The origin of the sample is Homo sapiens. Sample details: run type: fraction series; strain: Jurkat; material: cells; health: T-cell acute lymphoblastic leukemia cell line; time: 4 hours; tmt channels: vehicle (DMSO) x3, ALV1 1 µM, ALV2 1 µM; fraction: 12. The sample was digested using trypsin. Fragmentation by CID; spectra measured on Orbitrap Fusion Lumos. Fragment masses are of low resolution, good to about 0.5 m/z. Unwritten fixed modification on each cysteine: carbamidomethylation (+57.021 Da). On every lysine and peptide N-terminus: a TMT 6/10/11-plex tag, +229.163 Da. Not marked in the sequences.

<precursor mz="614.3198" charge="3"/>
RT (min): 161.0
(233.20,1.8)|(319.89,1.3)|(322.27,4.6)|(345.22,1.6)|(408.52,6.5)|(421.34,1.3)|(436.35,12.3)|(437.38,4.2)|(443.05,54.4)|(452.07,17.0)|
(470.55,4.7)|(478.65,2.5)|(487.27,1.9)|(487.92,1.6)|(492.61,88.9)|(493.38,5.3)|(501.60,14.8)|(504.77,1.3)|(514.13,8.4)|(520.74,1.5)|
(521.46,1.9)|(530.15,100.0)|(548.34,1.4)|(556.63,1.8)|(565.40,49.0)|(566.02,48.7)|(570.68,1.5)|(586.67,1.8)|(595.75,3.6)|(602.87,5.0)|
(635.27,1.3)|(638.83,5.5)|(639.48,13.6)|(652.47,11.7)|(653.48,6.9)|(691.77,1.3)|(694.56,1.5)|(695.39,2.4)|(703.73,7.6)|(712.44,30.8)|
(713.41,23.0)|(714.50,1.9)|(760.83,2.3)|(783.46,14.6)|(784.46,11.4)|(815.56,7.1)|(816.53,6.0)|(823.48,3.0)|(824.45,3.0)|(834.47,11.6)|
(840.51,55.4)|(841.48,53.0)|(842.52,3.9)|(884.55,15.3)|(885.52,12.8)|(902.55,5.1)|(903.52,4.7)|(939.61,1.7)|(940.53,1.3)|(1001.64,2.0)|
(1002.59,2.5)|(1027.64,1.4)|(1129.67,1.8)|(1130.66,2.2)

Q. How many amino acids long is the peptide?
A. Length: 14 residues.

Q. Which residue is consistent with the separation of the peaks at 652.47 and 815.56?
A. The separation is 163.09, consistent with tyrosine (Y) at residue mass 163.06.

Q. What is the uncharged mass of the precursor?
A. With 1.00728 as the proton mass, (m/z − 1.00728) × 3 = 1839.938 Da.

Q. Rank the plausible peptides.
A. DPPIYSVGAFENFR, very strong

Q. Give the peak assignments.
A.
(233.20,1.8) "n/a"|(319.89,1.3) "n/a"|(322.27,4.6) "y2+"|(345.22,1.6) "n/a"|(408.52,6.5) "n/a"|(421.34,1.3) "n/a"|(436.35,12.3) "y3+"|(437.38,4.2) "y3+ isotope"|(443.05,54.4) "n/a"|(452.07,17.0) "b6++"|
(470.55,4.7) "y8++"|(478.65,2.5) "n/a"|(487.27,1.9) "n/a"|(487.92,1.6) "n/a"|(492.61,88.9) "b7-H2O++"|(493.38,5.3) "n/a"|(501.60,14.8) "b7++"|(504.77,1.3) "n/a"|(514.13,8.4) "y9++"|(520.74,1.5) "n/a"|
(521.46,1.9) "n/a"|(530.15,100.0) "b8++"|(548.34,1.4) "n/a"|(556.63,1.8) "n/a"|(565.40,49.0) "y4+"|(566.02,48.7) "n/a"|(570.68,1.5) "n/a"|(586.67,1.8) "n/a"|(595.75,3.6) "n/a"|(602.87,5.0) "n/a"|
(635.27,1.3) "n/a"|(638.83,5.5) "n/a"|(639.48,13.6) "n/a"|(652.47,11.7) "b4+"|(653.48,6.9) "n/a"|(691.77,1.3) "n/a"|(694.56,1.5) "n/a"|(695.39,2.4) "y5-NH3+"|(703.73,7.6) "b11++"|(712.44,30.8) "y5+"|
(713.41,23.0) "n/a"|(714.50,1.9) "n/a"|(760.83,2.3) "n/a"|(783.46,14.6) "y6+"|(784.46,11.4) "n/a"|(815.56,7.1) "b5+"|(816.53,6.0) "n/a"|(823.48,3.0) "y7-NH3+"|(824.45,3.0) "n/a"|(834.47,11.6) "n/a"|
(840.51,55.4) "y7+"|(841.48,53.0) "n/a"|(842.52,3.9) "n/a"|(884.55,15.3) "b6-H2O+"|(885.52,12.8) "n/a"|(902.55,5.1) "b6+"|(903.52,4.7) "n/a"|(939.61,1.7) "y8+"|(940.53,1.3) "n/a"|(1001.64,2.0) "b7+"|
(1002.59,2.5) "n/a"|(1027.64,1.4) "n/a"|(1129.67,1.8) "b9+"|(1130.66,2.2) "n/a"

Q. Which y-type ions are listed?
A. y2, y3, y4, y5, y6, y7, y8 and y9.

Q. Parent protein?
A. RNA-binding protein 12B (RBM12B, Q8IXT5), residues 515 to 528.

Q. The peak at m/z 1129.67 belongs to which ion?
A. That's b9+ at m/z 1129.67, in other words the first 9 residues (DPPIYSVGA), charge 1+.